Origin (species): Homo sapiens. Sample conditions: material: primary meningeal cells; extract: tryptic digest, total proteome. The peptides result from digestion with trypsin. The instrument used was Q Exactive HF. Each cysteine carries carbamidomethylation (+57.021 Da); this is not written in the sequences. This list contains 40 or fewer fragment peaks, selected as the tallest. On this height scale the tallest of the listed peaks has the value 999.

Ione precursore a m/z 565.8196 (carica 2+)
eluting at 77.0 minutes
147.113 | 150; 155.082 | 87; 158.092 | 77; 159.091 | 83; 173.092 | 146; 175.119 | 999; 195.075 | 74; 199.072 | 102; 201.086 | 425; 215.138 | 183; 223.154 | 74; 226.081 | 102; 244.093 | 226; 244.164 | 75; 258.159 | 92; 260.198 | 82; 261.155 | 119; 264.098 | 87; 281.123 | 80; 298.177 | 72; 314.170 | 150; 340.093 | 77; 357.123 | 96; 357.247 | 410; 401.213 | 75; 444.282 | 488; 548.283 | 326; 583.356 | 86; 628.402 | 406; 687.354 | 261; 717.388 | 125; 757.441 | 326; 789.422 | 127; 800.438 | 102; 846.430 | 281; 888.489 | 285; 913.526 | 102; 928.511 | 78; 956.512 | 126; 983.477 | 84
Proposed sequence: AELLRFPER
Conf.: 99%
Mods: none
Elemental formula: C51H83N15O14
Monoisotopic mass: 1129.6244 Da
Precursor mass error: +0.2 ppm
Matched intensity: 39%
Backbone bonds with an ion: 5 of 8
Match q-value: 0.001
From protein: Thymidylate kinase (DTYMK, P23919)
Protein's organism: Homo sapiens
Measured neutral mass: 1129.625 Da
Order taken from the database: A1-E2, L4-R5, P7-E8
Identified fragments: 158.092 is y1-NH3, 173.092 is a2, 175.119 is y1, 201.086 is b2, 314.170 is b3, 401.213 is y3, 548.283 is y4, 583.356 is b5, 687.354 is y5-NH3, 800.438 is y6-NH3, 913.526 is y7-NH3, 956.512 is b8